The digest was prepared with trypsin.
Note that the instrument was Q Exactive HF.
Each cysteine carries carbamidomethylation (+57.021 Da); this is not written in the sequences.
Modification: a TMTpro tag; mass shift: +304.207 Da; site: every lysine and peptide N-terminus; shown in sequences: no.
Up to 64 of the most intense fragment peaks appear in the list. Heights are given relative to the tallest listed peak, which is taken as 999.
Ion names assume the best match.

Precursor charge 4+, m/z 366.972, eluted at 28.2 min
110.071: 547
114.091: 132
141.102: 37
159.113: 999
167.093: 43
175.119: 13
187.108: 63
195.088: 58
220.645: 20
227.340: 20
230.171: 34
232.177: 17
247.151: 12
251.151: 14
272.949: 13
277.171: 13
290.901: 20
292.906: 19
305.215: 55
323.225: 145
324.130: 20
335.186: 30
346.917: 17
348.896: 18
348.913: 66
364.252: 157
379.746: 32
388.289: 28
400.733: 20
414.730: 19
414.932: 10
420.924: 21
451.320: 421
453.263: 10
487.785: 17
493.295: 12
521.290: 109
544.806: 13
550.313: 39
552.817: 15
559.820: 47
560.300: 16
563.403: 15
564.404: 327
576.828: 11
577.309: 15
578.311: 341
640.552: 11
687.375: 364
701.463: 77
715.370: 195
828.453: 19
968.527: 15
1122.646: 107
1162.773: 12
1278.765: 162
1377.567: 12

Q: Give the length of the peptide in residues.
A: Peptide length = 8 residues.

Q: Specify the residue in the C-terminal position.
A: Lysine, written K.

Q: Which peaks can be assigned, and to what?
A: imm H 110.071 | intact tag 305.215 | internal EGH 324.130 | a1 364.252 | y4^2 379.746 | y1 451.320 | y6^2 487.785 | y2 564.404 | y3 701.463

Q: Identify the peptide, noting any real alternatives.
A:
#1 SVSEGHLK [0.99]